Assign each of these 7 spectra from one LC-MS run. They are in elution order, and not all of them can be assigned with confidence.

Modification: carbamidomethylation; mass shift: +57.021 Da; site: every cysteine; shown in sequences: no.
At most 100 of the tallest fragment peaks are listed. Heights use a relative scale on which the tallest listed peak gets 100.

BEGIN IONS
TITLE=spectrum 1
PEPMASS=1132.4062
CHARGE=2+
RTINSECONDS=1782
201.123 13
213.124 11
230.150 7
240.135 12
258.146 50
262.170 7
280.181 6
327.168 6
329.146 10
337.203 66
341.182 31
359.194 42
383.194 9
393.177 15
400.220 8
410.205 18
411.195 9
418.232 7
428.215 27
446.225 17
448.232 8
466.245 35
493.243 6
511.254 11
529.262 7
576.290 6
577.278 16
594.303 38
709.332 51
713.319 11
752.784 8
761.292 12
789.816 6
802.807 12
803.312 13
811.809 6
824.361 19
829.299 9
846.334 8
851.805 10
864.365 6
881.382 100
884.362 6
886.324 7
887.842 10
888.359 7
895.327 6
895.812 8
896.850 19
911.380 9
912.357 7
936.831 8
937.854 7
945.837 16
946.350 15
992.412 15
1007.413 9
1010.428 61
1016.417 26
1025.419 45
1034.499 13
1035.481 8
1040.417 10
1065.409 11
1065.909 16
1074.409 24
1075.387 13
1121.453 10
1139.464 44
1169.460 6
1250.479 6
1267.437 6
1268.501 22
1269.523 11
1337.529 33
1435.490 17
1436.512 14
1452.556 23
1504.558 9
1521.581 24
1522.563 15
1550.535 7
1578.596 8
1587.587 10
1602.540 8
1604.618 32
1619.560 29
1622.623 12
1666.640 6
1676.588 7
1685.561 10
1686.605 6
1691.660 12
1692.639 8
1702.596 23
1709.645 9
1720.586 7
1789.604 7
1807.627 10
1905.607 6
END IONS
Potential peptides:
1. TGVTSTS[+79.9663]DS[+79.9663]EEEGDDQEGEK[+4.0251] [likely]
2. TGVTST[+79.9663]SDS[+79.9663]EEEGDDQEGEK[+4.0251] [unlikely]
Same sequence; the site is what is uncertain.
Organism: Homo sapiens
Marked peaks for the first candidate:
mz,ion
201.123,int. VT
230.150,a3
240.135,b3-H2O
258.146,b3
262.170,y2-H2O
280.181,y2
337.203,y3
341.182,b4-H2O
359.194,b4
418.232,a5
428.215,b5-H2O
446.225,b5
448.232,y4-H2O
466.245,y4
529.262,b6-H2O
576.290,y5-H2O
577.278,y5-NH3
594.303,y5
709.332,y6
824.361,y7
829.299,b8
881.382,y8
992.412,y9-H2O
1010.428,y9
1121.453,y10-H2O
1139.464,y10
1268.501,y11
1337.529,y12-H3PO4
1452.556,y13-H3PO4
1550.535,y13
1619.560,y14-H3PO4
1807.627,y16-H3PO4
1905.607,y16

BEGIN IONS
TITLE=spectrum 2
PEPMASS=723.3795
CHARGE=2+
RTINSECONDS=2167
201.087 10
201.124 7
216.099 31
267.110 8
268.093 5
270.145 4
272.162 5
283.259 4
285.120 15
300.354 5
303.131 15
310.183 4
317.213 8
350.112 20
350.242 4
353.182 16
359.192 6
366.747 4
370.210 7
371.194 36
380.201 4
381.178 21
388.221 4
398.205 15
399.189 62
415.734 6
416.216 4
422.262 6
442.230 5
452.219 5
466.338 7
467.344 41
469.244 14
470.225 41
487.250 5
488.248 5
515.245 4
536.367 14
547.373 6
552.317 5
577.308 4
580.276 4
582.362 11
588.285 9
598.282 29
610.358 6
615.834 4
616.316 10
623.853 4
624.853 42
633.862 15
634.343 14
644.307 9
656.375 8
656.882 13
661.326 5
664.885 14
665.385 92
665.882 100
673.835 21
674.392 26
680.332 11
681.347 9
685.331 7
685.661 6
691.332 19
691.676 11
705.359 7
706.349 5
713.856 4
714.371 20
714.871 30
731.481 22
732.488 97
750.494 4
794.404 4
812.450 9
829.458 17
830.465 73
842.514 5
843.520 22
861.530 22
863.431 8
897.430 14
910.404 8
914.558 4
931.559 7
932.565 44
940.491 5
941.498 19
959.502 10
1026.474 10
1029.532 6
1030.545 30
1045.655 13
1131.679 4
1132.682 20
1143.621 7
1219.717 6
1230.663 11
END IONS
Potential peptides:
1. QSSLAEPVS[+79.9663]PSK[+4.0251]K[+4.0251] [confident]
Organism: Homo sapiens
Marked peaks:
mz,ion
201.087,int. AE
201.124,int. SL
216.099,b2
272.162,int. SLA
283.259,y2
285.120,b3-H2O
303.131,b3
317.213,int. PSK[+4.0251]
359.192,int. SSLA
366.747,y7-H3PO4++
388.221,a4
398.205,b4-H2O
399.189,b4-NH3
415.734,y7++
416.216,b4
467.344,y4
469.244,b5-H2O
470.225,b5-NH3
487.250,b5
536.367,y5-H3PO4
598.282,b6-H2O
610.358,y12-H3PO4++
615.834,y11++
634.343,y5
674.392,precursor-H3PO4++
680.332,int. PVS[+79.9663]PSK[+4.0251]
714.371,precursor-H2O++
714.871,precursor-NH3++
732.488,y7-H3PO4
794.404,b8-H2O
812.450,y7-H2O
830.465,y7
861.530,y8-H3PO4
932.565,y9-H3PO4
941.498,y8-H2O
959.502,y8
1030.545,y9
1045.655,y10-H3PO4
1132.682,y11-H3PO4
1143.621,y10
1219.717,y12-H3PO4
1230.663,y11

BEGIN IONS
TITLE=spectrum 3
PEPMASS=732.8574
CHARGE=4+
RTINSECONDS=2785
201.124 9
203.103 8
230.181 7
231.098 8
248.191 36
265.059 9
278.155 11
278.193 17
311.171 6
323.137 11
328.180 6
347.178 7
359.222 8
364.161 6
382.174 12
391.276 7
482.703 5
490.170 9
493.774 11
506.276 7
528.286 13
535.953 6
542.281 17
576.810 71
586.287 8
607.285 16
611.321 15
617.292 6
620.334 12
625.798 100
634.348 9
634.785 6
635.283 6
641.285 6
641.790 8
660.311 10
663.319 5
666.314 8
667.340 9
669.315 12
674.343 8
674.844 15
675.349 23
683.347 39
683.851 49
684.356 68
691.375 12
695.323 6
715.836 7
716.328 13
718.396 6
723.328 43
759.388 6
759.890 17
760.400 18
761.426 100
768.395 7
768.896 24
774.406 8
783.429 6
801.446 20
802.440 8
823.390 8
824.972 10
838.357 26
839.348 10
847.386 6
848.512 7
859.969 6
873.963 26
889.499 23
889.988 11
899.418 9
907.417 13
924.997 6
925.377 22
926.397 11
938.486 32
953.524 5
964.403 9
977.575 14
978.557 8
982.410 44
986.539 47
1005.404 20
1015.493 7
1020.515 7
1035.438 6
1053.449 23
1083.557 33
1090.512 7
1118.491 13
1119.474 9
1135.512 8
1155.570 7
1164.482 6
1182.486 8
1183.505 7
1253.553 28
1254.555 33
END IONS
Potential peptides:
1. VTQQEK[+4.0251]T[+79.9663]PPPR[+6.0201]PSPLEAGSDGCEEPK[+4.0251] [probable]
Organism: Homo sapiens
Marked peaks:
mz,ion
201.124,b2
230.181,y2-H2O
248.191,y2
311.171,b3-H2O
359.222,y3-H2O
482.703,y9-H2O++
506.276,y4
586.287,b5
666.314,y5
718.396,b6
723.328,y6
759.890,b13-H2O++
768.896,b13++
801.446,b7-H3PO4
824.972,b15-H3PO4++
838.357,y7
873.963,b15++
889.499,b16-H3PO4++
899.418,b7
925.377,y8
938.486,b16++
953.524,b18-H3PO4++
964.403,y9-H2O
982.410,y9
1015.493,y19++
1035.438,y10-H2O
1053.449,y10
1164.482,y11-H2O
1182.486,y11

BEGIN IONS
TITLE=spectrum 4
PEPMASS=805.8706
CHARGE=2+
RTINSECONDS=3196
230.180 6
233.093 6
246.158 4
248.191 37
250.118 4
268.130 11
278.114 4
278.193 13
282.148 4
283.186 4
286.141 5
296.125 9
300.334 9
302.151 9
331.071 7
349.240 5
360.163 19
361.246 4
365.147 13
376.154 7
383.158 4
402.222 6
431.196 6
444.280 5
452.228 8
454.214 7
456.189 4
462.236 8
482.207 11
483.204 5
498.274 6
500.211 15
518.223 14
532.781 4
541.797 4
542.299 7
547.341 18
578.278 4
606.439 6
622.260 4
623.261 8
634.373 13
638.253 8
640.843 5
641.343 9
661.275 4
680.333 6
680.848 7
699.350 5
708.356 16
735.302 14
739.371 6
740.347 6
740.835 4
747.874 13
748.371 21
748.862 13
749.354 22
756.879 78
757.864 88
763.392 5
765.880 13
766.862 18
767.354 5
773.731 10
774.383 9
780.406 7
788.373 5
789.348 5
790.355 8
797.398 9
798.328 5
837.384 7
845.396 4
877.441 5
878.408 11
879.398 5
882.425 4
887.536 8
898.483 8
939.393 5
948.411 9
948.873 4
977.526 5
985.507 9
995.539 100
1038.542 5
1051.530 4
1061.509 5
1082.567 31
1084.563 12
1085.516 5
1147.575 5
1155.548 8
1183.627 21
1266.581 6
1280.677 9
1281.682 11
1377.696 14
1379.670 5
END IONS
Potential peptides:
1. YS[+79.9663]PTSPTYSPTTPK[+4.0251] [confident]
Organism: Homo sapiens
Marked peaks:
mz,ion
230.180,y2-H2O
233.093,b2-H3PO4
248.191,y2
268.130,int. PTS-H2O
286.141,int. PTS
331.071,b2
349.240,y3
431.196,b4-H3PO4
498.274,y9++
518.223,b5-H3PO4
532.781,y10-H2O++
541.797,y10++
547.341,y5
634.373,y6
640.843,y12++
756.879,precursor-H3PO4++
780.406,y7-NH3
879.398,b8-H3PO4
898.483,y8
977.526,y9-H2O
995.539,y9
1082.567,y10
1183.627,y11
1280.677,y12
1281.682,y12 isotope

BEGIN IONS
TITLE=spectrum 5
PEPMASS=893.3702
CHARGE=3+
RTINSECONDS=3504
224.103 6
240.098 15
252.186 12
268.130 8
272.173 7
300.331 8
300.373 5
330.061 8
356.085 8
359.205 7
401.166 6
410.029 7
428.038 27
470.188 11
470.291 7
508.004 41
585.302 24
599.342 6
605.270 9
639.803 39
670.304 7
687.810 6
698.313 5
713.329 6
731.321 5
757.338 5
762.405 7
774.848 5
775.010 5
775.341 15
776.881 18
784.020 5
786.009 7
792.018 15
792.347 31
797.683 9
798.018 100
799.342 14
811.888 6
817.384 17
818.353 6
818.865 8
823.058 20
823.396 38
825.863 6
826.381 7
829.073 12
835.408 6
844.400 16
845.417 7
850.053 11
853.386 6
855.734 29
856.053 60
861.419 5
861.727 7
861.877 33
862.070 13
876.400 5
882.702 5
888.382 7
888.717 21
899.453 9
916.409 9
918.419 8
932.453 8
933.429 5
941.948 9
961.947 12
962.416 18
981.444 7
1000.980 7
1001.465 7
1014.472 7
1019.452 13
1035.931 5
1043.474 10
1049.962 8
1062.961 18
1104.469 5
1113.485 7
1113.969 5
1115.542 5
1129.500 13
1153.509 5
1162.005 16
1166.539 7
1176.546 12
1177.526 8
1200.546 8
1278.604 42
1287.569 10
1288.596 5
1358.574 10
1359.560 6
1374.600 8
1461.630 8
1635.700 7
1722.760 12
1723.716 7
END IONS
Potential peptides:
1. STS[+79.9663]PTSDSISSSSSSADDHYEFATK[+4.0251] [possible]
2. S[+79.9663]TSPTSDSISSSSSSADDHYEFATK[+4.0251] [possible]
3. ST[+79.9663]SPTSDSISSSSSSADDHYEFATK[+4.0251] [unlikely]
Same sequence; the site is what is uncertain.
Organism: Homo sapiens
Marked peaks for the first candidate:
mz,ion
252.186,y2
356.085,b3
401.166,int. PTSD
470.291,y4
599.342,y5
687.810,y12++
731.321,y13++
762.405,y6
774.848,y14++
775.010,y22+++
818.353,y15++
861.877,y16++
899.453,y7
918.419,y17++
961.947,y18++
1014.472,y8
1019.452,y19++
1062.961,y20++
1104.469,y21-H2O++
1113.485,y21++
1129.500,y9
1153.509,y22-NH3++
1162.005,y22++
1200.546,y10
1287.569,y11
1374.600,y12
1461.630,y13
1635.700,y15
1722.760,y16

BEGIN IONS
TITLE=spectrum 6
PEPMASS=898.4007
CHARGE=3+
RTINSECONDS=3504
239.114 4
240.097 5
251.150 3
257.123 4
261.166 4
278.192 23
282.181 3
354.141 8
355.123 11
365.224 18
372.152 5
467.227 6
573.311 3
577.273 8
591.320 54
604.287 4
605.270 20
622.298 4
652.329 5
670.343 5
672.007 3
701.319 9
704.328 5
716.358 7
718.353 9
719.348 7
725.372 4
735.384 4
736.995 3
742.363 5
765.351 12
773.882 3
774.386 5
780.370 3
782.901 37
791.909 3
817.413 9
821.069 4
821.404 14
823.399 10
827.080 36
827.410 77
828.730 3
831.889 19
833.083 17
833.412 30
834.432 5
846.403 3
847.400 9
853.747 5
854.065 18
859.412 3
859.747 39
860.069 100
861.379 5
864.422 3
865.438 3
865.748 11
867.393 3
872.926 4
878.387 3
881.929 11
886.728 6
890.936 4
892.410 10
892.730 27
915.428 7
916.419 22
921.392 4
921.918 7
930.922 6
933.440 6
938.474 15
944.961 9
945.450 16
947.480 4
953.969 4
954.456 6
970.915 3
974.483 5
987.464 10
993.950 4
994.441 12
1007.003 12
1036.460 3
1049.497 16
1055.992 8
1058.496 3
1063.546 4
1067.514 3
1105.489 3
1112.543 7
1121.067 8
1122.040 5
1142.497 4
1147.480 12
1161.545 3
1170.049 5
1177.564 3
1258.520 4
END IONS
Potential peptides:
1. QQDLHLES[+79.9663]PQR[+6.0201]QPEYS[+79.9663]PESPR[+6.0201] [confident]
Organism: Homo sapiens
Marked peaks:
mz,ion
239.114,b2-H2O
240.097,b2-NH3
251.150,int. LH
257.123,b2
261.166,y2-NH3
278.192,y2
354.141,b3-H2O
355.123,b3-NH3
365.224,y3
372.152,b3
467.227,b4-H2O
573.311,y5-H2O
591.320,y5
604.287,b5-H2O
605.270,b5-NH3
622.298,b5
670.343,y11-H3PO4++
701.319,b11-NH3++
718.353,b6-NH3
735.384,b6
765.351,b12-NH3++
782.901,y13-H3PO4++
823.399,y7-H3PO4
831.889,y13++
847.400,b7-NH3
864.422,b7
865.748,precursor-H3PO4+++
878.387,b14-NH3++
892.730,precursor-NH3+++
921.392,y7
930.922,y15-H3PO4++
933.440,b8-H3PO4
970.915,y15-H2O++
987.464,y16-H3PO4++
1036.460,y16++
1049.497,y9-H3PO4
1055.992,y17-H3PO4++
1112.543,y18-H3PO4++
1147.480,y9
1170.049,y19-H3PO4++
1177.564,y10-H3PO4
1258.520,y10-NH3

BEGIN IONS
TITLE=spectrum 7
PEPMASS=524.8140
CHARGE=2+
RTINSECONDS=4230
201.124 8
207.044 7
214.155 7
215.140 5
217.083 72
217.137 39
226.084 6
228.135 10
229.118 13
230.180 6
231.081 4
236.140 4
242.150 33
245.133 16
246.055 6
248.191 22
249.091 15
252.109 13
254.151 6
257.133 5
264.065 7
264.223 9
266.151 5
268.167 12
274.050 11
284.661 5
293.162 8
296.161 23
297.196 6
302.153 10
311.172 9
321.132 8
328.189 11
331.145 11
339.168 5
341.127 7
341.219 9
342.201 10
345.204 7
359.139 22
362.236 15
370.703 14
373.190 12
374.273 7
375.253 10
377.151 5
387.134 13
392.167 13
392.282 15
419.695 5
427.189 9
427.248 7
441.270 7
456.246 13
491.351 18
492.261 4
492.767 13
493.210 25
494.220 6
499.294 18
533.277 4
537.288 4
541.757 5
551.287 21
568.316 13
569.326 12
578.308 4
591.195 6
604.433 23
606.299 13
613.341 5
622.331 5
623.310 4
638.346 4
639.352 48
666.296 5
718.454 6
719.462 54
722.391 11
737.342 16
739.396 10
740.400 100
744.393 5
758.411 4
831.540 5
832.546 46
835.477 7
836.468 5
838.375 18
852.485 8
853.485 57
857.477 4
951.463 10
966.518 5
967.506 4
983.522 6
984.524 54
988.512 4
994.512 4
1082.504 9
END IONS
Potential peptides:
1. SEIDLVQIK[+4.0251] [confident]
Organism: Homo sapiens
Marked peaks:
mz,ion
217.083,b2
264.223,y2
374.273,y3-H2O
375.253,y3-NH3
392.282,y3
491.351,y4
604.433,y5
719.462,y6
832.546,y7

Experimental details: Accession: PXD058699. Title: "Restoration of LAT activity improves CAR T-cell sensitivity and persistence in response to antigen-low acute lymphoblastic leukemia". organism=Homo sapiens. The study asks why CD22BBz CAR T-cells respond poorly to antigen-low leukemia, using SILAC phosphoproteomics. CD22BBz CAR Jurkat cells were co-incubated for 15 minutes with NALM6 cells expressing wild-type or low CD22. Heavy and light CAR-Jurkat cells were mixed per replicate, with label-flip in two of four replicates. Cleavage enzyme: trypsin. Instrument = Q Exactive HF-X; fragmentation = HCD.